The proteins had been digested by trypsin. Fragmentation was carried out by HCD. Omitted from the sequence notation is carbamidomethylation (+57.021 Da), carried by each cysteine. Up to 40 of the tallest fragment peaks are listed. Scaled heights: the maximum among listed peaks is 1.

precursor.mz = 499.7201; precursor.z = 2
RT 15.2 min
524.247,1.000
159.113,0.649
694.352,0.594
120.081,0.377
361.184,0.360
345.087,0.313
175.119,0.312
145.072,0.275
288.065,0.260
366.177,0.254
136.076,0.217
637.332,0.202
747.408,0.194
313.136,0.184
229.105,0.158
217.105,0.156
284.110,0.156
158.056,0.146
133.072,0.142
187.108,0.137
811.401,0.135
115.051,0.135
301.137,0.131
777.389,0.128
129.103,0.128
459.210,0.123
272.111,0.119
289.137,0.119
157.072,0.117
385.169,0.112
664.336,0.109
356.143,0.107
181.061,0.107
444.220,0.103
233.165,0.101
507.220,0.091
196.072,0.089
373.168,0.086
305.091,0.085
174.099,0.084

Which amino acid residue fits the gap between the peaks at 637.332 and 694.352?
Spacing 57.020 -> glycine (G), residue mass 57.021.

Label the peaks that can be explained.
[(136.076, "imm Y"), (158.056, "b1"), (175.119, "y1"), (288.065, "b2-NH3"), (305.091, "b2"), (345.087, "b3-NH3"), (361.184, "y3"), (507.220, "y4-NH3"), (524.247, "y4"), (637.332, "y5"), (694.352, "y6"), (777.389, "y7-CH4SO")]

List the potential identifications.
[Carbamyl]-NM[Oxidation]GLYGER (very likely)

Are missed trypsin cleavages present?
None were missed.

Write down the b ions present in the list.
b1 and b2.

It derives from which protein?
Aspartate aminotransferase, mitochondrial (Got2, P05202), residues 280 to 287.